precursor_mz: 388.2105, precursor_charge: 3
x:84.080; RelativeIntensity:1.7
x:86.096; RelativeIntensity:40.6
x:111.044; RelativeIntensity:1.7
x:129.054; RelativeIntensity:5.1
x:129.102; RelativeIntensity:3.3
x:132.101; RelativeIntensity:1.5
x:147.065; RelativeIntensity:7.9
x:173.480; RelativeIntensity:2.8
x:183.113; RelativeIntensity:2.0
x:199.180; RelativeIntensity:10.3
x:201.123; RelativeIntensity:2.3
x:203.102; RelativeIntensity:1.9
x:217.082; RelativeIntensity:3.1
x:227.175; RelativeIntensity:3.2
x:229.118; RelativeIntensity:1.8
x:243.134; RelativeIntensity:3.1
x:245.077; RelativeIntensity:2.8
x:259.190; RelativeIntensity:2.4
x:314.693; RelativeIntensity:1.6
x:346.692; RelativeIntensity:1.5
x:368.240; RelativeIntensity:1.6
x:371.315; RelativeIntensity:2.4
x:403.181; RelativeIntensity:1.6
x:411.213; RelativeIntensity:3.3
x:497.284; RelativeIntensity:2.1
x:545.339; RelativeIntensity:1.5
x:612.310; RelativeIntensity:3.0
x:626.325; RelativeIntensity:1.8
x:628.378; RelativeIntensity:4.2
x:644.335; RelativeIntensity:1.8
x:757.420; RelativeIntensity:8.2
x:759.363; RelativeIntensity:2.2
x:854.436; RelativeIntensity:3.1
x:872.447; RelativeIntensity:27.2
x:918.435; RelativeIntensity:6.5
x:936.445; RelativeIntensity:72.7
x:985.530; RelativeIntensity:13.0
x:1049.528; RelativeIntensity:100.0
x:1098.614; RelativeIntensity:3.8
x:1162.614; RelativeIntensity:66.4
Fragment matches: y1 = 132.101, y4 = 545.339, y5^2 = 346.692, y6^2 = 411.213, y7 = 936.445, y8 = 1049.528, b2 = 227.175, y2-H2O = 243.134, y5-CH4SO = 628.378, y5-CH4SO^2 = 314.693, y6-CH4SO = 757.420, y7-CH4SO = 872.447, y7-H2O = 918.435, y8-CH4SO = 985.530, a2 = 199.180, parent = 1162.614, LD-CO internal = 201.123, DE-CO internal = 217.082, LD internal = 229.118, DE internal = 245.077, imm. K-NH3 = 84.080, imm. L/I = 86.096
Putative IDs:
- ILDEM(ox)RKEL (firm, 99%)
Calculated monoisotopic mass: 1161.6064 Da | Intensity explained: 88% | Backbone bonds with an ion: 6 of 8 | Protein: Protein enabled homolog (ENAH, Q8N8S7) | Organism: Homo sapiens | Precursor neutral mass: 1161.610 Da

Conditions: Sample from Homo sapiens. Recorded for this sample: run type: fraction series; strain: SK-N-MC expressing HLA-A*02:01; material: cells; health: Ewing sarcoma; treatment: untreated; extract: HLA class I peptides (bb7.2 immunoprecipitation); fraction: 9. No enzymatic digestion preceded the measurement of these peptides. Instrument used: Orbitrap Fusion.